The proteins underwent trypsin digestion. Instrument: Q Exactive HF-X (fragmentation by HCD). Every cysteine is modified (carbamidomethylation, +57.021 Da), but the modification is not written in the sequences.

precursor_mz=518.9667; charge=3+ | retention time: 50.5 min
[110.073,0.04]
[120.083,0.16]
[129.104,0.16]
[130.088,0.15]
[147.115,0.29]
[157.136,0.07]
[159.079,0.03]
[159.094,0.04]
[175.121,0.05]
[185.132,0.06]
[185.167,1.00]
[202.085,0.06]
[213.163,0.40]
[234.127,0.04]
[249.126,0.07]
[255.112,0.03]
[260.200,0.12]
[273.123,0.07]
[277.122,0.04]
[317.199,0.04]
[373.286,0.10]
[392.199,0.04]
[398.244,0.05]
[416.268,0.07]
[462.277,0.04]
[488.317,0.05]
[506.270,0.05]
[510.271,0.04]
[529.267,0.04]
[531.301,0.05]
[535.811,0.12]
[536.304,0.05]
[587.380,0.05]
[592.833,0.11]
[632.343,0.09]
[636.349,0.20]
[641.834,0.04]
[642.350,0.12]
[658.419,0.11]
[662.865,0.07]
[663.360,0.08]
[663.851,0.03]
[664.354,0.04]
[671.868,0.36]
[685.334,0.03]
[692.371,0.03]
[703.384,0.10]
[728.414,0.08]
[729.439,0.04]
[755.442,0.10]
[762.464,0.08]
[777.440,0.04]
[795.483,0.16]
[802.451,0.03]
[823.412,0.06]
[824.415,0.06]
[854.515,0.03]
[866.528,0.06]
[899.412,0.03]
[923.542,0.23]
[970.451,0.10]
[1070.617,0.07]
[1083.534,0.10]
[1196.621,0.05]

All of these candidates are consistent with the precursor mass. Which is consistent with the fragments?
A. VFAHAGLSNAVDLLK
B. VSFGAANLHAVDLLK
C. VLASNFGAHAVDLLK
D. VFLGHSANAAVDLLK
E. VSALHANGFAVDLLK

C - VLASNFGAHAVDLLK. Matched b and y ion counts: 7 for A, 9 for B, 18 for C, 8 for D and 8 for E.

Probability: 0.99
Peak identities: y(1) 147.115; y(2) 260.200; y(3) 373.286; y(4) 488.317; y(5) 587.380; y(6) 658.419; y(7) 795.483; y(7)++ 398.244; y(8) 866.528; y(9) 923.542; y(9)++ 462.277; y(10) 1070.617; y(10)++ 535.811; y(11)++ 592.833; y(12)++ 636.349; y(13)++ 671.868; y(14)++ 728.414; b(2) 213.163; b(6) 632.343; y(1)-H2O 129.104; y(1)-NH3 130.088; y(13)-H2O++ 662.865; y(13)-NH3++ 663.360; a(2) 185.167; int(LA-CO) 157.136; int(AS) 159.079; int(LA) 185.132; int(SN) 202.085; int(ASN-H2O) 255.112; int(ASN) 273.123; Imm-H 110.073; Imm-F 120.083
Probable second peptide in the scan: KGDLDILVATDVAAR, 3+, precursor 519.63. Ions: y(1) 175.121; y(3) 317.199; y(4) 416.268; b(5) 529.267; b(6) 642.350; y(7) 703.384; b(7) 755.442; y(8) 802.451; b(8) 854.515